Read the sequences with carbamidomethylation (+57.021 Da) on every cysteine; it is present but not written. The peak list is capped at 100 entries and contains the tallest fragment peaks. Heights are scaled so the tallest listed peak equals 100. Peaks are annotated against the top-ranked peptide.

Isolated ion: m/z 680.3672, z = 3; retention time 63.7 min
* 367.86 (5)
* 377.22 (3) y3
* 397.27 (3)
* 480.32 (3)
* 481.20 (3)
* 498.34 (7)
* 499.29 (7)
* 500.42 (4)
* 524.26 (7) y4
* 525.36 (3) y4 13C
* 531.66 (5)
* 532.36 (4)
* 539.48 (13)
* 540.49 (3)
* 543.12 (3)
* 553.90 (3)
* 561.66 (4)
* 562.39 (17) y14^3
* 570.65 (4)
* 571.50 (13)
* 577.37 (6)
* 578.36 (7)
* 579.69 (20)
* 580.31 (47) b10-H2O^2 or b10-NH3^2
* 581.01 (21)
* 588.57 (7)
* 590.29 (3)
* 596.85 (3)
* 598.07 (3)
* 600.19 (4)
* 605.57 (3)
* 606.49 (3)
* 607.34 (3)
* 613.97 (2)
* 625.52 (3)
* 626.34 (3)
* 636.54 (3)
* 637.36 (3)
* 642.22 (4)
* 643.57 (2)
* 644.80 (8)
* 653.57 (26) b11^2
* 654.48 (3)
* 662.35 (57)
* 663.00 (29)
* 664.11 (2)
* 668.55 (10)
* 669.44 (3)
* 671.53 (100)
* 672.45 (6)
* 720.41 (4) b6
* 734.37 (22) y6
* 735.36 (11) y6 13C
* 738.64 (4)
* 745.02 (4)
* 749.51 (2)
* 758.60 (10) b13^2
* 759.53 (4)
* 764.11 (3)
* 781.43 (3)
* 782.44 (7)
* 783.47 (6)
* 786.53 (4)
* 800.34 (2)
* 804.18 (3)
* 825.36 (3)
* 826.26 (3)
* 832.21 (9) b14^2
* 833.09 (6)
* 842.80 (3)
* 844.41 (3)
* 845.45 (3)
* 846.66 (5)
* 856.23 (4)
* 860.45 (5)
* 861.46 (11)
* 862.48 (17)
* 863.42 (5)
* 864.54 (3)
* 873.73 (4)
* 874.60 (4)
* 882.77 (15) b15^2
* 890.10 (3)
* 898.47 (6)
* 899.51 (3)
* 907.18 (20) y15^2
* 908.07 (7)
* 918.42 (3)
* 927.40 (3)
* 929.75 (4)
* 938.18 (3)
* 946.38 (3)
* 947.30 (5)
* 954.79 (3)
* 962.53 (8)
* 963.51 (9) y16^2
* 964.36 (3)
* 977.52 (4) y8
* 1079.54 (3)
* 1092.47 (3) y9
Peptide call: IIKIHDINDNEPIFTKE
Probability correct: 99%
Theoretical neutral mass: 2038.0735 Da
Error: +3.1 ppm
Bonds covered: 10 of 16
From protein: Cadherin-6 (CDH6, P55285)
Termini: one end was not made by the enzyme

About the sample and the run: Sample species: Homo sapiens. Sample conditions: method: Orbitrap Fusion Lumos, chymotrypsin digest, CID. Digestion protease: chymotrypsin. The experiment used CID for fragmentation. Low-resolution MS/MS; allow 0.5 m/z on fragment masses.